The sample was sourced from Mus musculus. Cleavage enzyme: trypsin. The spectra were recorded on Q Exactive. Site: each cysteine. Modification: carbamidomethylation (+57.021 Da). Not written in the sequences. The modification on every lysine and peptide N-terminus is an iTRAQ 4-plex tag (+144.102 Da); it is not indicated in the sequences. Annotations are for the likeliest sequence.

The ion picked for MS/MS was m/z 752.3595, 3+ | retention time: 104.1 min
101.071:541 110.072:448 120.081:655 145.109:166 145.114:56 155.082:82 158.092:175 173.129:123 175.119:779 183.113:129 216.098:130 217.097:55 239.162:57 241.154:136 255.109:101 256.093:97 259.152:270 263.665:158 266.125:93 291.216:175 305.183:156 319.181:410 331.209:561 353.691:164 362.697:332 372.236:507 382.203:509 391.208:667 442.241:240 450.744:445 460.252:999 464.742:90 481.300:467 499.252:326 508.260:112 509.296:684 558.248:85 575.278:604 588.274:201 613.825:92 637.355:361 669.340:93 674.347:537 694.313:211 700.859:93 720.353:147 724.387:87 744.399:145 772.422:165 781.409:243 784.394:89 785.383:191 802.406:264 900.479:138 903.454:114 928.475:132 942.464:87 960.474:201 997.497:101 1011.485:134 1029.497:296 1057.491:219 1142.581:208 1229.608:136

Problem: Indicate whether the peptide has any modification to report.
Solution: Yep: phosphorylation on S10.

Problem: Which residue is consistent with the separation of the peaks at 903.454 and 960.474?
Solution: The gap equals 57.020 and corresponds to glycine (G), which has a residue mass of 57.021.

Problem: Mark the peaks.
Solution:
m/z 175.119: y1 +R
m/z 331.209: y3 +GV
m/z 460.252: y4 +E
m/z 575.278: y5 +D
m/z 674.347: y6 +V
m/z 802.406: y7 +Q
m/z 903.454: y8 +T
m/z 960.474: y9 +G
m/z 259.152: b1 +N
m/z 372.236: b2 +L
m/z 509.296: b3 +H
m/z 637.355: b4 +Q
m/z 319.181: b4²⁺
m/z 724.387: b5 +S
m/z 362.697: b5²⁺
m/z 781.409: b6 +G
m/z 391.208: b6²⁺
m/z 928.475: b7 +F
m/z 464.742: b7²⁺
m/z 508.260: b8²⁺ +S
m/z 158.092: y1-NH3
m/z 442.241: y4-H2O
m/z 558.248: y5-NH3
m/z 784.394: y7-H2O
m/z 785.383: y7-NH3
m/z 942.464: y9-H2O
m/z 1029.497: y10-H3PO4
m/z 1142.581: y11-H3PO4
m/z 1229.608: y12-H3PO4
m/z 353.691: b5-H2O²⁺
m/z 382.203: b6-H2O²⁺
m/z 997.497: b8-H2O
m/z 499.252: b8-H2O²⁺
m/z 481.300: a3
m/z 900.479: a7
m/z 216.098: int. QS
m/z 266.125: int. HQ
m/z 101.071: imm Q
m/z 110.072: imm H
m/z 120.081: imm F
m/z 145.109: intact tag

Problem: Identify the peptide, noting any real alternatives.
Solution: NLHQSGFSLS[+79.9663]GTQVDEGVR
How sure: very likely, 95%
Close rivals: none in contention

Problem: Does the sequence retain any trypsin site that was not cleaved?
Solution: It has none.